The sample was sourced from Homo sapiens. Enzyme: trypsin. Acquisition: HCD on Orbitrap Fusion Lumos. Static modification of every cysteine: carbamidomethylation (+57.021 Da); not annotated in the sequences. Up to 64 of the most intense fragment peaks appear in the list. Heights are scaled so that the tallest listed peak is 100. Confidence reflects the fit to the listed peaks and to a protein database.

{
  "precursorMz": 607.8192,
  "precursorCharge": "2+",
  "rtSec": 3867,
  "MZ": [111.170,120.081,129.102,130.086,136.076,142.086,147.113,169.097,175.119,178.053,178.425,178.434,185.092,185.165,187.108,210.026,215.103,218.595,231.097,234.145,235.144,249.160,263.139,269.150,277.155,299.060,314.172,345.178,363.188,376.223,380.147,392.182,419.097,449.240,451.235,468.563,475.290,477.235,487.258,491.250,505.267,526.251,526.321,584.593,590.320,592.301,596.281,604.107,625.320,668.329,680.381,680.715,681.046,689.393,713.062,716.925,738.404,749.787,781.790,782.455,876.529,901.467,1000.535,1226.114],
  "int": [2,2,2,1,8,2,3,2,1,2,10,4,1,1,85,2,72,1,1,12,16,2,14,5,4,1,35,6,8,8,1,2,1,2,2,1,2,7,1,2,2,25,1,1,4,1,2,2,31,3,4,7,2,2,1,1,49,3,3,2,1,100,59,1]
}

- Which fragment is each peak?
  129.102 [y1-H2O] | 130.086 [y1-NH3] | 136.076 [imm. Y] | 147.113 [y1] | 187.108 [a2] | 215.103 [b2] | 234.145 [y2] | 235.144 [VY-CO internal] | 249.160 [YL-CO internal] | 263.139 [VY internal] | 277.155 [YL internal] | 314.172 [b3] | 345.178 [y3-H2O] | 363.188 [y3] | 376.223 [VYL internal] | 380.147 [YES internal] | 392.182 [VYE internal] | 449.240 [a4] | 451.235 [y7++] | 475.290 [VVYL internal] | 477.235 [b4] | 505.267 [LVYE internal] | 526.251 [y4] | 590.320 [b5] | 625.320 [y5] | 689.393 [b6] | 738.404 [y6] | 901.467 [y7] | 1000.535 [y8]

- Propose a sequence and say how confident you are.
  DVVYLVYESK (very high, 99%)

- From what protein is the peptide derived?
  Apolipoprotein L1 (APOL1, O14791), residues 348 to 357.

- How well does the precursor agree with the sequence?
  Error in ppm: +0.7 (calculated m/z 607.8188).

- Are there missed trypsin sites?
  Missed sites: 0.